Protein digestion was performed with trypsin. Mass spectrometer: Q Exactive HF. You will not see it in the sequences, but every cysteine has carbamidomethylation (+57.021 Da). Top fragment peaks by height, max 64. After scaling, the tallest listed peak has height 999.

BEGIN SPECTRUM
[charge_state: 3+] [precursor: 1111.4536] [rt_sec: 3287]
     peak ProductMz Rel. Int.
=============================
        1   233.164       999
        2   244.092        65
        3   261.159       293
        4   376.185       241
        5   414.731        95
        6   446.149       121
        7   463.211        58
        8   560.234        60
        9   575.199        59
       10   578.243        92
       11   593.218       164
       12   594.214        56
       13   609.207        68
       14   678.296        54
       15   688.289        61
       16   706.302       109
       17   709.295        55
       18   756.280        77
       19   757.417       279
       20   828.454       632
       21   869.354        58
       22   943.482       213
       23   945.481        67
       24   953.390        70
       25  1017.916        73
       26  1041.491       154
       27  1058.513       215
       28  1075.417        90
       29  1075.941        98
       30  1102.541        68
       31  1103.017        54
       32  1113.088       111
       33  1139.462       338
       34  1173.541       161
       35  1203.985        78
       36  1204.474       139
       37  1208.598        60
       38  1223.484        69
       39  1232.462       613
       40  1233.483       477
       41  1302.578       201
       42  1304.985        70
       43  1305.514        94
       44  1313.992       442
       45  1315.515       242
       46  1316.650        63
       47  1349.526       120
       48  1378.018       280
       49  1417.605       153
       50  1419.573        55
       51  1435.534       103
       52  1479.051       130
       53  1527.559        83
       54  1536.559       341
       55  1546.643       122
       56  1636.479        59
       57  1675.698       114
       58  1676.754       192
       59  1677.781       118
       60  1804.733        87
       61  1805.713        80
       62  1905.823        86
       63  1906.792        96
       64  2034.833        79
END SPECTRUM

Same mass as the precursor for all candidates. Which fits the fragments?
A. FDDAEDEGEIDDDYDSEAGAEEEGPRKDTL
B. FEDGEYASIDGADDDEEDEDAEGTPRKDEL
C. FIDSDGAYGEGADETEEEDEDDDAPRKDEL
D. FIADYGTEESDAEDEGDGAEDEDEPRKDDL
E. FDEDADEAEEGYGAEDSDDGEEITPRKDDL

Answer C: FIDSDGAYGEGADETEEEDEDDDAPRKDEL.

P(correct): 99%
Peak assignments: {"a2": 233.164, "y7": 828.454, "y20++": 1139.462, "b2": 261.159, "y6": 757.417, "b3": 376.185, "y9": 1058.513, "y8": 943.482, "y11": 1302.578, "y10": 1173.541, "y9-NH3": 1041.491, "y12": 1417.605, "y13": 1546.643, "y24++": 1349.526, "y14": 1675.698, "b7": 706.302, "y7++": 414.731, "y23-NH3++": 1305.514, "b5": 578.243, "y18++": 1075.417, "y15": 1804.733, "y17": 2034.833, "y21++": 1203.985, "y17++": 1017.916, "y16++": 953.390, "y22-H2O++": 1223.484, "DGA internal": 244.092, "b7-H2O": 688.289, "b5-H2O": 560.234, "b4": 463.211, "b8": 869.354, "y12++": 709.295}